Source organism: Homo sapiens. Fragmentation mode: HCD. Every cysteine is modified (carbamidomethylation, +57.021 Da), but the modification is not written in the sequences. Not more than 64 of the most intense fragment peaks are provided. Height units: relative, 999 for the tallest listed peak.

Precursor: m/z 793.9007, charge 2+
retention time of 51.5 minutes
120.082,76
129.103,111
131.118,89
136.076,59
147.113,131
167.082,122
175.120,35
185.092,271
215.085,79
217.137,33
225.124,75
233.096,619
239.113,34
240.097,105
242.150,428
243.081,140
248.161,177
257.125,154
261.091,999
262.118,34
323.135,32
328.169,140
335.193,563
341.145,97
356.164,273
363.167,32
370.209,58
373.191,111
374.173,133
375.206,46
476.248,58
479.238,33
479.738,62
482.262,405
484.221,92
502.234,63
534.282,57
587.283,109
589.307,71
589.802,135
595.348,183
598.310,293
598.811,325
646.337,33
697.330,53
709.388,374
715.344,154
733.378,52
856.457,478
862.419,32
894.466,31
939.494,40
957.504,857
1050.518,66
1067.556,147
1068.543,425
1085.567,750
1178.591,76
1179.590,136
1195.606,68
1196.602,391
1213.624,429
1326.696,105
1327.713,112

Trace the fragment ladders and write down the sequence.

Neutral mass 1585.787 Da (precursor m/z 793.9007, 2+).

Start at 19.018 (water plus a proton) and follow the y series from the C-terminus:
y1 147.113: +128.095 = K
y2 248.161: +101.048 = T
y3 335.193: +87.032 = S
y4 482.262: +147.069 = F
y5 595.348: +113.086 = L/I
y6 709.388: +114.040 = N
y7 856.457: +147.069 = F
y8 957.504: +101.047 = T
y9 1085.567: +128.063 = Q
y10 1213.624: +128.057 = Q
y11 1326.696: +113.072 = L/I
The last y ion falls 260.10 short of MH+, which corresponds to a gap that fits E + M, or P + Y (order open)

From a start of one proton (1.007), the b ions read from the N-terminal end:
b2 261.091: +260.084 = a gap that fits E + M (order open)
b3 374.173: +113.082 = L/I
b4 502.234: +128.061 = Q

Reading, N- to C-terminus: [260.084]LQQTFNLFSTK (unresolved stretches are given as masses). Read L as L or I.

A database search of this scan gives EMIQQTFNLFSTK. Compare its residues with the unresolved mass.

260.084 = EM (calculated 260.083)
Total: 1585.781 Da calculated, 1585.787 Da from the precursor.

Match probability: 0.99
Assigned peaks: 147.11 = y_1 +K | 248.16 = y_2 +T | 335.19 = y_3 +S | 482.26 = y_4 +F | 595.35 = y_5 +L | 709.39 = y_6 +N | 856.46 = y_7 +F | 957.50 = y_8 +T | 1085.57 = y_9 +Q | 1213.62 = y_10 +Q | 1326.70 = y_11 +I | 261.09 = b_2 +EM | 374.17 = b_3 +I | 502.23 = b_4 +Q | 129.10 = y_1-18 | 939.49 = y_8-18 | 1067.56 = y_9-18 | 1068.54 = y_9-17 | 534.28 = y_9-18^2 | 1195.61 = y_10-18 | 1196.60 = y_10-17 | 598.31 = y_10-18^2 | 243.08 = b_2-18 | 356.16 = b_3-18 | 484.22 = b_4-18 | 233.10 = a_2 | 242.15 = int IQ | 257.13 = int QQ | 262.12 = int FN | 363.17 = int TFN | 370.21 = int IQQ | 373.19 = int MIQ | 375.21 = int FNL | 476.25 = int TFNL | 120.08 = imm(F) | 598.81 = y_10-18^2 iso1